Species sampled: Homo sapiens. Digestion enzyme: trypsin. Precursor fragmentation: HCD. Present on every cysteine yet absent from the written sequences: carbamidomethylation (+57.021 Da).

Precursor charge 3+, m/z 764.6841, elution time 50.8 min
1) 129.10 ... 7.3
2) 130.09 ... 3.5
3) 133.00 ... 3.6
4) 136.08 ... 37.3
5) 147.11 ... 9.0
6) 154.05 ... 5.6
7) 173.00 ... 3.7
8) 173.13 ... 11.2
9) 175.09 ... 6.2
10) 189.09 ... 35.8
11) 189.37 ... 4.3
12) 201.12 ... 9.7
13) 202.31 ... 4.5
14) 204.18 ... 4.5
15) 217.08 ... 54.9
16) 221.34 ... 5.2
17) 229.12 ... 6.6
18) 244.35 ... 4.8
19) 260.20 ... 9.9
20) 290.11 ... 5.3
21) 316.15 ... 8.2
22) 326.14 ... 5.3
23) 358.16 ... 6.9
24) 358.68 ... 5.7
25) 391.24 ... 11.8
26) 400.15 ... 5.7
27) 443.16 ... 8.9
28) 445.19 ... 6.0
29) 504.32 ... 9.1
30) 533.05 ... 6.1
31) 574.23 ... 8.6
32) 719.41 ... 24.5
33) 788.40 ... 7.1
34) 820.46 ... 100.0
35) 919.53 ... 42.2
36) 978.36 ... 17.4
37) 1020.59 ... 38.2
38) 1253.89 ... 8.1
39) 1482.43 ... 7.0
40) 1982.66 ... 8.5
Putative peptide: SEVEEWSDM(ox)YTVTSQLMLK
How sure: strong, 95%
Formula: C99H154N22O36S2
Precursor mass error: -1.4 ppm
Matched intensity: 71%
Backbone bonds with an ion: 11 of 18
Protein match: Cell adhesion molecule 1 (CADM1, Q9BY67)
Location: 190-208
Observed mass: 2291.030 Da
Residues whose order the peaks leave open: S1-E2, W6-T11, S14-Q15
Assignments: [(820.46, "y7"), (217.08, "b2"), (919.53, "y8"), (136.08, "immonium Y"), (189.09, "a2"), (719.41, "y6"), (391.24, "y3"), (173.13, "int(TV-CO)"), (260.20, "y2"), (201.12, "int(TV)"), (504.32, "y4"), (147.11, "y1"), (574.23, "b5"), (316.15, "b3"), (129.10, "y1-H2O"), (358.16, "int(EVE)"), (229.12, "int(EV)"), (445.19, "b4"), (130.09, "y1-NH3")]